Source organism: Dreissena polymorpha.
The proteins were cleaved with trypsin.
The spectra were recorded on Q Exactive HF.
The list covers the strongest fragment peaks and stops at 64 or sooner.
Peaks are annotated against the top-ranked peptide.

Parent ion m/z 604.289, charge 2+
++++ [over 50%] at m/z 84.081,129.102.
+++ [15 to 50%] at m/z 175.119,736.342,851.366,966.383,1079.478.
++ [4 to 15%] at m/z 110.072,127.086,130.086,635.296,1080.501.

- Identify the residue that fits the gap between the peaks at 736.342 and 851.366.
  For a gap of 115.024, the match is aspartate (D), with residue mass 115.027.

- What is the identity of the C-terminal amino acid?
  Arginine, R.

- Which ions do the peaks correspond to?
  {"y1": 175.12, "y5": 635.30, "y6": 736.34, "y7": 851.37, "y9": 1079.48, "imm. K-NH3": 84.08}

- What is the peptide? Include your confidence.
    KLDDTTNNMR - high, 99%

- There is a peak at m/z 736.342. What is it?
  m/z 736.342 is identified as y6, representing the last 6 residues (TTNNMR), charge 1+.

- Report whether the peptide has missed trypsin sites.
  Missed after K1; count 1.

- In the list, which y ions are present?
  y1, y5, y6, y7 and y9.

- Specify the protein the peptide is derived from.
  Dynein associated protein domain-containing protein (DPMN_098472, A0A9D4LER7), residues 370 to 379.